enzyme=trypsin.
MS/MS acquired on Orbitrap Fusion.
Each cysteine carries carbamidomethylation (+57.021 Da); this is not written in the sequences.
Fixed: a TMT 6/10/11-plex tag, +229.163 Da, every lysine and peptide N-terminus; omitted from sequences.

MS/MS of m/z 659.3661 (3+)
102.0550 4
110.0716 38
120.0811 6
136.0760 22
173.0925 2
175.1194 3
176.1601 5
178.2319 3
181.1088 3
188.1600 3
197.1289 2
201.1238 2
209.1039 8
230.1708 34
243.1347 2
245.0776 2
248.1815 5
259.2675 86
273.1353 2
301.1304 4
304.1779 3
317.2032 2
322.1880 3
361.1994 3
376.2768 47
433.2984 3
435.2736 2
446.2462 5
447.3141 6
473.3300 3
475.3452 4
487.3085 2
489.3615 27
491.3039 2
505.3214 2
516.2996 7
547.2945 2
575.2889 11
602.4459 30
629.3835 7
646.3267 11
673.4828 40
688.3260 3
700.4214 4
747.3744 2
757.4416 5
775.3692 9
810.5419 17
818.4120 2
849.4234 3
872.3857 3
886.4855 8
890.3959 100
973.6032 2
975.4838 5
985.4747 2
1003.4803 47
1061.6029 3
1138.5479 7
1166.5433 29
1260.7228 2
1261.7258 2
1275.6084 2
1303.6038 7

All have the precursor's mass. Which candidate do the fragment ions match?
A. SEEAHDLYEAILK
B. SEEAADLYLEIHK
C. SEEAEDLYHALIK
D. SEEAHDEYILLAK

SEEAEDLYHALIK, choice C.

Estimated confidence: very strong
Fragment matches: 102.06 imm. E; 110.07 imm. H; 136.08 imm. Y; 181.11 HA-CO internal; 209.10 HA internal; 230.17 intact tag; 245.08 ED internal; 273.14 YH-CO internal; 301.13 YH internal; 317.20 b1; 322.19 HAL internal; 376.28 y1; 435.27 HALI internal; 446.25 b2; 487.31 y6++; 489.36 y2; 547.29 a3; 575.29 b3; 602.45 y3; 646.33 b4; 673.48 y4; 747.37 a5; 775.37 b5; 810.54 y5; 872.39 b6-H2O; 890.40 b6; 973.60 y6; 975.48 a7; 985.47 b7-H2O; 1003.48 b7; 1138.55 a8; 1166.54 b8; 1275.61 a9; 1303.60 b9